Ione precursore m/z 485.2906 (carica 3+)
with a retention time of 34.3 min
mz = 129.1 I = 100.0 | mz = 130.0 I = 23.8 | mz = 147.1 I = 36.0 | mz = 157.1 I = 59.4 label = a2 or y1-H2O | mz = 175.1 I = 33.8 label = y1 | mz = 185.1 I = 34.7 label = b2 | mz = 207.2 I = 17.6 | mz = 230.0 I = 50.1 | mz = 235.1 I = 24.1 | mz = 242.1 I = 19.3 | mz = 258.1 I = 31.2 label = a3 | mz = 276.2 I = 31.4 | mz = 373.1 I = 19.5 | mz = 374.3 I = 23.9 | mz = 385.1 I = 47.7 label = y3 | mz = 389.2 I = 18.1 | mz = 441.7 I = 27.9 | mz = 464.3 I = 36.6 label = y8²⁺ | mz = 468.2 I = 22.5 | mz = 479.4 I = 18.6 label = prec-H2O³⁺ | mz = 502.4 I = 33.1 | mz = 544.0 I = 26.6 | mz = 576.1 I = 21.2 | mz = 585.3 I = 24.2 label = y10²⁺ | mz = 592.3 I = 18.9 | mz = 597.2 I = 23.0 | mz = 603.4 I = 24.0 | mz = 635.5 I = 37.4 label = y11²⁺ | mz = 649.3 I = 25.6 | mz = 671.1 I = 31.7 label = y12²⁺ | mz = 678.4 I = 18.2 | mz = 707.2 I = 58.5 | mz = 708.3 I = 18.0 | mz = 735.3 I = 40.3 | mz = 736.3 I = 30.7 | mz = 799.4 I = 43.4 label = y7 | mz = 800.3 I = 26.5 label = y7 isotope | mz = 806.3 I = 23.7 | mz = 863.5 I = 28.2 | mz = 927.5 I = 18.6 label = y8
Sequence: LATQLKGPIM(+15.99)PIR (secure, 99%)
Chemical formula: C65H116N18O17S | Calculated mass: 1452.8487 Da | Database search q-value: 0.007 | Neutral mass: 1452.850 Da | Order not fixed by the main ion series: Q4-L5, G7-M10, P11-I12

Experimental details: Species: Xenopus laevis. Recorded for this sample: material: egg extract; extract: biotinylated H3.3 N-terminal tail peptide pull-down, streptavidin beads. Proteins were proteolysed with trypsin. MS instrument: Orbitrap Fusion | fragmentation: HCD. Fragments were measured at unit resolution, so match them within 0.5 m/z.